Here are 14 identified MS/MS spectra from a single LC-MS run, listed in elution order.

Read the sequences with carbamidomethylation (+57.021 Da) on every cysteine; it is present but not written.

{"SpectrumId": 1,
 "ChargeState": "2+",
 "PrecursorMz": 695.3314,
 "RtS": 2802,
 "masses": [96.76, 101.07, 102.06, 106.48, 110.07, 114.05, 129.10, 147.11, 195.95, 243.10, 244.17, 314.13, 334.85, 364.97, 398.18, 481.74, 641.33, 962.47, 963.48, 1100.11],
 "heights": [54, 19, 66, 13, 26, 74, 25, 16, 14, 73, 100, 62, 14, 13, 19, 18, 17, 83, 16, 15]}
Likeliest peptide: (ac)-AEANPSHPYHPK, 99%
Chemical formula: C62H88N18O19; Share of listed intensity explained: 79%; Protein: EXPERA domain-containing protein (TRIADDRAFT_23897, B3RUE6); Precursor neutral mass: 1388.648 Da; Order taken from the database: P5-H7, P8-H10
Identified fragments:
- y2, 244.17
- y8, 962.47
- b1, 114.05
- b2, 243.10
- imm. E, 102.06
- b3, 314.13
- imm. H, 110.07
- y1-H2O, 129.10
- internal HPY, 398.18
- y8++, 481.74
- y5, 641.33
- y1, 147.11

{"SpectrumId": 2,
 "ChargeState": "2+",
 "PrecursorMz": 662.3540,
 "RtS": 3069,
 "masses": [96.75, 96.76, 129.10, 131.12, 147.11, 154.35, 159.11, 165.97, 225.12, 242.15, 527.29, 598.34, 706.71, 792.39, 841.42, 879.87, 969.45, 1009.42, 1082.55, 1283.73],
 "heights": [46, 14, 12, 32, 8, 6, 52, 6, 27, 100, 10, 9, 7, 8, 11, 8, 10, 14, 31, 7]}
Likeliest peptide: IQLQNEAHTAAK, 90%
Chemical formula: C56H94N18O19; Share of listed intensity explained: 50%; Protein: Syntaxin-binding protein 4 (TRIADDRAFT_64242, B3S767); Precursor neutral mass: 1322.693 Da; Order taken from the database: I1-Q2, L3-Q4, N5-E6, H8-A11
Identified fragments:
- b2, 242.15
- y10, 1082.55
- b2-NH3, 225.12
- y1-H2O, 129.10
- y8, 841.42
- y5, 527.29
- y6, 598.34
- y1, 147.11

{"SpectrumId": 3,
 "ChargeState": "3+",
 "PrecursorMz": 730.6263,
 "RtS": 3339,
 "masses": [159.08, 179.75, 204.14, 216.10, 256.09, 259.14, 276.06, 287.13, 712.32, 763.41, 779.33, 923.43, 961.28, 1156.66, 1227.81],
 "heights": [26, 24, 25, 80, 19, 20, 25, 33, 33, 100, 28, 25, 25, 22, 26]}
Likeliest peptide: TGGACDASTGNCDCPPHVEGK, 90%
Chemical formula: C84H132N28O35S3; Share of listed intensity explained: 71%; Protein: Uncharacterized protein (TRIADDRAFT_27868, B3S235); Precursor neutral mass: 2188.857 Da; Order taken from the database: T1-G2, C5-A7, S8-D13, P15-E19, G20-K21
Identified fragments:
- y7, 763.41
- b3, 216.10
- b4, 287.13
- y14++, 779.33
- b2, 159.08
- internal CD, 276.06
- y2, 204.14
- y8, 923.43
- a4, 259.14

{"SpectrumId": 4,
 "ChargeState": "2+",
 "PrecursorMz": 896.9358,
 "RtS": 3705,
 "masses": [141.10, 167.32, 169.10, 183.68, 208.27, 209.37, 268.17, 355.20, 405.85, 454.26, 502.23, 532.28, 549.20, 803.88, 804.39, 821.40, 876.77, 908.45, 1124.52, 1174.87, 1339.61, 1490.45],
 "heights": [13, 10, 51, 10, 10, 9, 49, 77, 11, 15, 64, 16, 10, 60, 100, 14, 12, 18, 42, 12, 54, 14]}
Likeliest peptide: VSPAVSQSESTTSGATQR, 90%
Chemical formula: C71H121N23O31; Share of listed intensity explained: 74%; Protein: BAT2 N-terminal domain-containing protein (TRIADDRAFT_7690, B3RNT6); Precursor neutral mass: 1791.857 Da; Order taken from the database: V1-S2, P3-A4, S6-Q7, S8-E9, T11-S13, G14-R18
Identified fragments:
- y8-NH3, 804.39
- b4, 355.20
- y16++, 803.88
- y13, 1339.61
- b2-H2O, 169.10
- internal PAV, 268.17
- y11, 1124.52
- y9, 908.45
- y5, 532.28
- b5, 454.26
- y8, 821.40

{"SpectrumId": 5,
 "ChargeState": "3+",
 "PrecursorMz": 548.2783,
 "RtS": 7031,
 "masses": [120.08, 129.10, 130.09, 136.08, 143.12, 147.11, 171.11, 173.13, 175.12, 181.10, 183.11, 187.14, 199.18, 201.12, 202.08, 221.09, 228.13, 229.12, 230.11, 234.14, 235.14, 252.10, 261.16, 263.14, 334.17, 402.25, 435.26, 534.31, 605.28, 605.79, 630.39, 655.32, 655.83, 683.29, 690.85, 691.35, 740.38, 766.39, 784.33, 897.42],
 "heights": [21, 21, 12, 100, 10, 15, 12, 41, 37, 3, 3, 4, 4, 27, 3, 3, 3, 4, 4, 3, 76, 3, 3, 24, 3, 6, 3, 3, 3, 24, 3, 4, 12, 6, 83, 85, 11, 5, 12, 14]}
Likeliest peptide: YVAVTQFESTDARR, 90%
Chemical formula: C71H111N21O24; Share of listed intensity explained: 80%; Protein: Aminopeptidase (TRIADDRAFT_22803, B3RRX5); Precursor neutral mass: 1641.813 Da; Order taken from the database: T5-D11, A12-R13
Identified fragments:
- imm. Y, 136.08
- y12++ M+1, 691.35
- y12++, 690.85
- a2, 235.14
- internal VT-CO, 173.13
- y1, 175.12
- internal VT, 201.12
- b2, 263.14
- y10++, 605.79
- imm. F, 120.08
- internal VA, 171.11
- y13++, 740.38
- internal VA-CO, 143.12
- y3, 402.25
- internal TQ, 230.11
- y11++, 655.32
- b3, 334.17
- internal VT-H2O, 183.11

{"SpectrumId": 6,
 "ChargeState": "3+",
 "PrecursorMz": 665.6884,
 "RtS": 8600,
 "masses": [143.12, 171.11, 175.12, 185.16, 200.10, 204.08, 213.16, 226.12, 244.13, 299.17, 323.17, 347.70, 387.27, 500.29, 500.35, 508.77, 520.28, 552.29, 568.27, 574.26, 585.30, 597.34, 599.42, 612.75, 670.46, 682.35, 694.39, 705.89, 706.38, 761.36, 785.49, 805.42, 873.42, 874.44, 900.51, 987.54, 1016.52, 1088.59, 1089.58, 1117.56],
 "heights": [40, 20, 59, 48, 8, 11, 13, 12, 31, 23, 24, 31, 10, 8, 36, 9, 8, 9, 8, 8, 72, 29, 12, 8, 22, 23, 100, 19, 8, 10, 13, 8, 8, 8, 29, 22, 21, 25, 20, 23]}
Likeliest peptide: AVDKGNPPQTSDDAVILVR, 99%
Chemical formula: C85H143N25O30; Share of listed intensity explained: 60%; Protein: Cadherin domain-containing protein (TRIADDRAFT_84, B3RVM9); Precursor neutral mass: 1994.043 Da; Order taken from the database: A1-V2, D3-N6, P8-Q9, L17-V18
Identified fragments:
- b6, 585.30
- y1, 175.12
- internal VI-CO, 185.16
- a2, 143.12
- y4, 500.35
- internal DK, 244.13
- y8, 900.51
- y10, 1088.59
- internal PPQ, 323.17
- b7, 682.35
- y6, 670.46
- y9, 987.54
- b2, 171.11
- y13++, 705.89
- y7, 785.49
- internal VI, 213.16
- y5, 599.42
- internal PQ, 226.12
- y3, 387.27
- b6-NH3, 568.27

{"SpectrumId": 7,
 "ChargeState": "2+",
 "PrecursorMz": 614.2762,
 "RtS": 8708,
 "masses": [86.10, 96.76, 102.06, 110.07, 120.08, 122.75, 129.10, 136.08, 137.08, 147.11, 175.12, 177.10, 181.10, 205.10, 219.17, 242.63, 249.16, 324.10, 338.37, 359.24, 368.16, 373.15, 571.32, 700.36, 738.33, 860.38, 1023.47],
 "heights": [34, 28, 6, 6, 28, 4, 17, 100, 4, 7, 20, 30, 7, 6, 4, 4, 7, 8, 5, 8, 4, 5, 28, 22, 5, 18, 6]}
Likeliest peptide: GFYCEPDAIR, 99%
Chemical formula: C54H78N14O17S; Share of listed intensity explained: 77%; Protein: Eukaryotic translation initiation factor 3 subunit B (TRIADDRAFT_21889, B3RPX9); Precursor neutral mass: 1226.538 Da; Order taken from the database: G1-F2, P6-D7, A8-I9
Identified fragments:
- imm. Y, 136.08
- imm. L/I, 86.10
- a2, 177.10
- y5, 571.32
- imm. F, 120.08
- y6, 700.36
- y1, 175.12
- y7, 860.38
- y3, 359.24
- internal YC, 324.10
- imm. E, 102.06
- b2, 205.10
- y8, 1023.47
- imm. Y M+1, 137.08
- b3, 368.16

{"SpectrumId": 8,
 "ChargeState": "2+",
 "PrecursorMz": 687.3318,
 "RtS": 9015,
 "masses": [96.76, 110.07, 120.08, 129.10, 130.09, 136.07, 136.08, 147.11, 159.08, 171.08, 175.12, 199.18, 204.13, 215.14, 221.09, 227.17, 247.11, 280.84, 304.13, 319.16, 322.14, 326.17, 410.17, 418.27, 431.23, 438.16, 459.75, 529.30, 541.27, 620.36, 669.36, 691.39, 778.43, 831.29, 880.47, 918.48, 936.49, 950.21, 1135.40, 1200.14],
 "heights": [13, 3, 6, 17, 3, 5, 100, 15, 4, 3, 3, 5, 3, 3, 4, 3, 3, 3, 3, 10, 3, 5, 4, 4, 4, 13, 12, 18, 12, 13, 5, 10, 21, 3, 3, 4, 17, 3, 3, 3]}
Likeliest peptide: (pyro)-QYYGTSATTATVK, 99%
Chemical formula: C61H92N14O22; Share of listed intensity explained: 72%; Protein: Glycosyl hydrolase family 13 catalytic domain-containing protein (TRIADDRAFT_51166, B3SCR2); Precursor neutral mass: 1372.649 Da; Order taken from the database: Q1-Y3, G4-T5, A10-V12
Identified fragments:
- imm. Y, 136.08
- y8, 778.43
- y10, 936.49
- y1-H2O, 129.10
- y1, 147.11
- b3, 438.16
- y6, 620.36
- y10-H2O++, 459.75
- y11-H2O++, 541.27
- y7, 691.39
- y10-H2O, 918.48
- a3, 410.17
- y4, 418.27
- internal YG, 221.09
- y9-H2O++, 431.23
- internal GT, 159.08
- internal YGT-H2O, 304.13
- internal YGT, 322.14
- a2, 247.11
- y1-NH3, 130.09

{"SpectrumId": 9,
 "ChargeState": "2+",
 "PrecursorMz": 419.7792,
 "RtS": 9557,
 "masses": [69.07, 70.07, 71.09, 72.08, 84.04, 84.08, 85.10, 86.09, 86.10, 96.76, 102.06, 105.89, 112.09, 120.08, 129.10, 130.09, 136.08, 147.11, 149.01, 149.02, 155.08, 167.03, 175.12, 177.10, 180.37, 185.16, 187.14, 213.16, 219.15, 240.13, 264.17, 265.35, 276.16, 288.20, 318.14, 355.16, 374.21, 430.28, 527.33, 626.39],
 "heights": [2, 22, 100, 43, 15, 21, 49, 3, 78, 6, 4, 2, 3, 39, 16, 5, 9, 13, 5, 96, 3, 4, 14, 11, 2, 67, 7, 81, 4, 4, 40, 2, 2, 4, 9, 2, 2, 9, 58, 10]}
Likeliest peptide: LVVPAALR, 99%
Chemical formula: C39H71N11O9; Share of listed intensity explained: 50%; Protein: Large ribosomal subunit protein uL13 (TRIADDRAFT_36021, B3RYA7); Precursor neutral mass: 837.544 Da; Order taken from the database: L1-V2
Identified fragments:
- b2, 213.16
- imm. L/I, 86.10
- a2, 185.16
- y5, 527.33
- imm. V, 72.08
- y5++, 264.17
- imm. P, 70.07
- y1, 175.12
- y6, 626.39
- y4, 430.28
- y2, 288.20
- internal PAA, 240.13
- imm. R-NH3, 112.09

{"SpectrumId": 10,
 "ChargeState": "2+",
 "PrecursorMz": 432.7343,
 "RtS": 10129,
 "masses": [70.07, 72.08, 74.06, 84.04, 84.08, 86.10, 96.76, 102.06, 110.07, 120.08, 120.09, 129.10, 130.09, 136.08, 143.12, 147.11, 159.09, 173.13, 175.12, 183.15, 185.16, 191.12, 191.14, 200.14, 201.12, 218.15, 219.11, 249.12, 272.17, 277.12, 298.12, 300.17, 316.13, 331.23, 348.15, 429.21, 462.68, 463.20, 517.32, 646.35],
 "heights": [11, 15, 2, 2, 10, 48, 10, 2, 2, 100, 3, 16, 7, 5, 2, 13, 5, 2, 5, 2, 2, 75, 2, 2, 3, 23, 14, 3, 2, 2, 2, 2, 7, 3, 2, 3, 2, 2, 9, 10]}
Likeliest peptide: AFEWIAK, 99%
Chemical formula: C43H61N9O10; Share of listed intensity explained: 85%; Protein: Counting factor associated protein D (TRIADDRAFT_36902, B3RJ92); Precursor neutral mass: 863.454 Da; Order taken from the database: A1-F2
Identified fragments:
- imm. F, 120.08
- a2, 191.12
- imm. L/I, 86.10
- y2, 218.15
- y1-H2O, 129.10
- b2, 219.11
- y1, 147.11
- imm. K-NH3, 84.08
- y5, 646.35
- y4, 517.32
- y1-NH3, 130.09
- internal EW, 316.13
- imm. W, 159.09
- y3, 331.23
- internal FE-CO, 249.12
- y2-NH3, 201.12
- internal EWI, 429.21
- imm. E, 102.06
- y2-H2O, 200.14
- imm. E-H2O, 84.04
- internal FEW, 463.20
- b3, 348.15
- internal WI-CO, 272.17
- internal WI, 300.17
- internal EW-H2O, 298.12
- internal FE, 277.12

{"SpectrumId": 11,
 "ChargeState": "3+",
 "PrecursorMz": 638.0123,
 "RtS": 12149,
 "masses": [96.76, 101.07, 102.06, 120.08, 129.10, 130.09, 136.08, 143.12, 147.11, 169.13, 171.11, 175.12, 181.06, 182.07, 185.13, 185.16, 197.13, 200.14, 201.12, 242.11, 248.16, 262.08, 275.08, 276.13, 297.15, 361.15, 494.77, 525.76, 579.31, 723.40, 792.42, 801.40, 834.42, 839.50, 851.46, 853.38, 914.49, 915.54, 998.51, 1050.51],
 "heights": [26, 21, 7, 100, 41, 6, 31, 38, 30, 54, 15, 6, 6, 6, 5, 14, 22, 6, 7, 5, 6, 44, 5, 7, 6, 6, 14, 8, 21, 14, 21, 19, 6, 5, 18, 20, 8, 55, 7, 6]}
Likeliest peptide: VGLKDSSNIFQYQATIK, 90%
Chemical formula: C86H138N22O27; Share of listed intensity explained: 40%; Protein: glutamate carboxypeptidase II (TRIADDRAFT_64334, B3SAI0); Precursor neutral mass: 1911.015 Da; Order taken from the database: V1-N8, Y12-I16
Identified fragments:
- imm. F, 120.08
- a2, 129.10
- imm. Y, 136.08
- y1, 147.11
- imm. Q, 101.07
- b8, 801.40
- y7, 851.46
- y6, 723.40
- b9, 914.49
- y8, 998.51
- y7-NH3, 834.42
- y1-NH3, 130.09

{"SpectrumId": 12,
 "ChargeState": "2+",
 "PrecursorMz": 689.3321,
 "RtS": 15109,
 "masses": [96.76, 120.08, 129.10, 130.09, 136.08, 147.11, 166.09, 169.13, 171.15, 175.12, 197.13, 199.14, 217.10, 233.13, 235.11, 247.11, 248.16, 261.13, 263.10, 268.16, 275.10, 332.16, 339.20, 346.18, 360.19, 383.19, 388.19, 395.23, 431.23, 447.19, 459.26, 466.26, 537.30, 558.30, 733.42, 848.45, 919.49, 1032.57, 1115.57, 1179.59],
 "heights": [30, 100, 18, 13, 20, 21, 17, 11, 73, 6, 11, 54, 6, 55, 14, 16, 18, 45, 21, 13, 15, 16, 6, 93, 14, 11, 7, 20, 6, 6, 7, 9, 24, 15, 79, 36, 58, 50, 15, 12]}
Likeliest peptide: FDTDVELTYFK, 90%
Chemical formula: C65H92N12O21; Share of listed intensity explained: 22%; Protein: Cytoplasmic aconitate hydratase (TRIADDRAFT_63287, B3RTH5); Precursor neutral mass: 1376.650 Da; Order taken from the database: F1-D2, T3-L7, T8-F10
Identified fragments:
- imm. F, 120.08
- y1, 147.11
- b2, 263.10
- imm. Y, 136.08
- y1-H2O, 129.10
- y9, 1115.57
- y4, 558.30
- a2, 235.11
- y1-NH3, 130.09
Apparently also in the isolation window: VVM(ox)LADPVAAFTK, charge 2, m/z 689.38; its peaks: b2 199.14, y2 248.16, b3 346.18, y3 395.23, b4 459.26, y5 537.30, y7 733.42, y8 848.45, y9 919.49, y10 1032.57

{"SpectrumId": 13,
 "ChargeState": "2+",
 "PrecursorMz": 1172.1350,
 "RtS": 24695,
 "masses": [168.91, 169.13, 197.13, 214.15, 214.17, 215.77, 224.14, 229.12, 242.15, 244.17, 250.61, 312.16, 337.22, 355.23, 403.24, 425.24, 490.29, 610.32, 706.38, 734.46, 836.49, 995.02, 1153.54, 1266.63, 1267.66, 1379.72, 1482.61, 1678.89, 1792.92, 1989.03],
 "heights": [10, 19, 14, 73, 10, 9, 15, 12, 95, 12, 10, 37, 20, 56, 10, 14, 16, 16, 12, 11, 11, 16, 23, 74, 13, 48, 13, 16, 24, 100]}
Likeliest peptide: QIIPVDLNAILCFNELTLEK, 90%
Chemical formula: C106H175N25O32S; Share of listed intensity explained: 83%; Protein: Trehalase (TRIADDRAFT_64009, B3RZE8); Precursor neutral mass: 2342.255 Da; Order taken from the database: Q1-I2, P4-V5, D6-A9, C12-L16, T17-K20
Identified fragments:
- y17, 1989.03
- b2, 242.15
- y10, 1266.63
- a2, 214.15
- b3, 355.23
- y11, 1379.72
- internal PVD, 312.16
- y15, 1792.92
- y9, 1153.54
- b3-H2O, 337.22
- internal PV-CO, 169.13
- y17++, 995.02
- internal PVDLNA, 610.32
- y4, 490.29
- b2-H2O, 224.14
- internal PV, 197.13
- internal IPVD, 425.24
- internal DL, 229.12

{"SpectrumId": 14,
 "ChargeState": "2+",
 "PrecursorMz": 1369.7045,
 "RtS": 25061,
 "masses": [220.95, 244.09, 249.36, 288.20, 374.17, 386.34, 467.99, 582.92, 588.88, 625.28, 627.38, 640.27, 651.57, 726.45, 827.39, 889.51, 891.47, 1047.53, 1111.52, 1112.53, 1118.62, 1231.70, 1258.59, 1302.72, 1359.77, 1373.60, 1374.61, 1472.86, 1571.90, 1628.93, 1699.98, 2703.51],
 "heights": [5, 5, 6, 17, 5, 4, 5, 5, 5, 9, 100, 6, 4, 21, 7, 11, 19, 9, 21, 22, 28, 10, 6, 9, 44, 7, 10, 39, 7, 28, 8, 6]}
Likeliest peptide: ETPFSNSFEAGVLGALSAAYVPLELR, 90%
Chemical formula: C125H192N30O39; Share of listed intensity explained: 66%; Protein: Cytosol aminopeptidase domain-containing protein (TRIADDRAFT_28416, B3S3I1); Precursor neutral mass: 2737.394 Da; Order taken from the database: E1-E9, S17-A19, P22-E24, L25-R26
Identified fragments:
- y5, 627.38
- y13, 1359.77
- y14, 1472.86
- y10, 1118.62
- y16, 1628.93
- y6, 726.45
- y2, 288.20
- y7, 889.51
- y11, 1231.70
- y12, 1302.72
- y17, 1699.98
- y15, 1571.90

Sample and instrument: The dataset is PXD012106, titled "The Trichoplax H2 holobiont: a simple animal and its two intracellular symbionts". This sample is of Trichoplax sp. H2 origin. Sample details: material: whole animals. Protease for the digest: trypsin. Instrument: Q Exactive (fragmentation by HCD).